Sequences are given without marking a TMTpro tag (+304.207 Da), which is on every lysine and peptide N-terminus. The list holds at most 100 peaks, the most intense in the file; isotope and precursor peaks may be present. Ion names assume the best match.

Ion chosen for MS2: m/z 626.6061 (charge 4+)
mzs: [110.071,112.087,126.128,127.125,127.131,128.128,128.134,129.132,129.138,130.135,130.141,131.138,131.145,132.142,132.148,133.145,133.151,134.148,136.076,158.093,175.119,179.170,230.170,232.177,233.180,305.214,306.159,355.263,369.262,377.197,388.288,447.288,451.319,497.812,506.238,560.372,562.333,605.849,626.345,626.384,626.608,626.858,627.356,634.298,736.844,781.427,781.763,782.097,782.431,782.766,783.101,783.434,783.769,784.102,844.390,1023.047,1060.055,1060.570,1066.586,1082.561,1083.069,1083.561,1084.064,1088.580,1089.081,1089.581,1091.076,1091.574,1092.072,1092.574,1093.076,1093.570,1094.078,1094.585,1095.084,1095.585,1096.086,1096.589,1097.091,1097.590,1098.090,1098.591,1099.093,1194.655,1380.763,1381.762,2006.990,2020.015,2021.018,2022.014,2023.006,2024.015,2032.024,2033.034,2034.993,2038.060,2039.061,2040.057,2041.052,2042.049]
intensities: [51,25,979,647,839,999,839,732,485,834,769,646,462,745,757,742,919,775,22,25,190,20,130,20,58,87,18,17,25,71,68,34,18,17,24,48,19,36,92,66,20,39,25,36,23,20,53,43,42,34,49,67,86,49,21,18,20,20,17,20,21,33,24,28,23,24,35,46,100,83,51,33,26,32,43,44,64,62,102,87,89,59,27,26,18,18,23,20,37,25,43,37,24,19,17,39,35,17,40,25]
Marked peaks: 175.119: y1 +R, 306.159: y2 +M, 377.197: y3 +A, 506.238: y4 +E, 634.298: y5 +Q, 1194.655: y7 +QK, 1380.763: y9 +SV, 369.262: b1^2 +K, 497.812: b3^2 +QE, 562.333: b4^2 +E, 605.849: b5^2 +S, 158.093: y1-NH3, 626.608: parent^4, 112.087: imm(R-NH3), 305.214: intact tag, 126.128: tag reporter, 127.125: tag reporter, 127.131: tag reporter, 128.128: tag reporter, 128.134: tag reporter, 129.132: tag reporter, 129.138: tag reporter, 130.135: tag reporter, 130.141: tag reporter, 131.138: tag reporter, 131.145: tag reporter, 132.142: tag reporter, 132.148: tag reporter, 133.145: tag reporter, 133.151: tag reporter, 134.148: tag reporter, 626.858: parent^4 M+1, 1381.762: y9 M+1
Proposed sequence: KQEESVQKQEAMR, 99%
Molecular formula: C88[13C]21H186N24[15N]6O33S
Intensity explained: 82%
Observed mass: 2502.395 Da
Order not fixed by the main ion series: Q2-E3, Q7-K8

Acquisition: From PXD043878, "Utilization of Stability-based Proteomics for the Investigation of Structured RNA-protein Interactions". Derived from Homo sapiens. Conditions of this sample: strain: LNCaP; material: nuclear lysate. enzyme=trypsin. Fragmentation was carried out by HCD, with Orbitrap Exploris 480 as the instrument.